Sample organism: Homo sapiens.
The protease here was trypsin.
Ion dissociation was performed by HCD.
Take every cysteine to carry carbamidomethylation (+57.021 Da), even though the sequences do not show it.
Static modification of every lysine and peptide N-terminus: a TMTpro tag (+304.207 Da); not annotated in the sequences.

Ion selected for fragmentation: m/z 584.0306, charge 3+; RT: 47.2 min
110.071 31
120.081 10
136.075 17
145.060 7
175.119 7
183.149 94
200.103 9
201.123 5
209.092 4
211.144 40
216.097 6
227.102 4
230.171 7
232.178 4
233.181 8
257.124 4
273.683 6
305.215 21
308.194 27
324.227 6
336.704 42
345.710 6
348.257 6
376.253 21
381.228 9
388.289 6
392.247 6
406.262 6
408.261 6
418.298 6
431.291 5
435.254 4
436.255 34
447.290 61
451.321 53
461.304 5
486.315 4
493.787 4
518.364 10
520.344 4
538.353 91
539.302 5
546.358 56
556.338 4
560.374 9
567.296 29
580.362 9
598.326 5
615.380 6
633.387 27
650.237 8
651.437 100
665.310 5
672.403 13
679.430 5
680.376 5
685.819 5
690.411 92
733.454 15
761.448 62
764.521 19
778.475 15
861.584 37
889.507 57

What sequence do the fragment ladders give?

The neutral mass is 1749.070 Da for the 3+ precursor at m/z 584.0306.

y ions, from the C-terminus, starting at water plus a proton (19.018):
y1 451.321: +432.303 = K(+304.21)
y2 538.353: +87.032 = S
y3 651.437: +113.084 = L/I
y4 764.521: +113.084 = L/I
MH+ - last y ion: 985.56 = an open gap

Reading from the N-terminal end, the b series starts at a proton (1.007):
b1 376.253: +375.246 = A with the terminal +304.21
b2 447.290: +71.037 = A
b3 546.358: +99.068 = V
b4 633.387: +87.029 = S
b5 690.411: +57.024 = G
b6 761.448: +71.037 = A
b7 889.507: +128.059 = Q

The complement of y 764.521 lies 97.06 from b 889.507: P

Spectrum assigned to AAVSGAQPILSK (calc. 1749.065 Da). The ladders do not distinguish L from I.

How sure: 0.99
Explained peaks: SG internal 145.060 | PI-CO internal 183.149 | AQ internal 200.103 | LS internal 201.123 | PI internal 211.144 | SGA internal 216.097 | GAQ internal 257.124 | whole tag 305.215 | PIL internal 324.227 | a1 348.257 | b1 376.253 | y5++ 431.291 | b2 447.290 | y1 451.321 | y6-H2O++ 486.315 | a3 518.364 | y2-H2O 520.344 | y2 538.353 | b3 546.358 | b4-H2O 615.380 | b4 633.387 | y3 651.437 | b5-H2O 672.403 | b5 690.411 | a6 733.454 | b6 761.448 | y4 764.521 | b7 889.507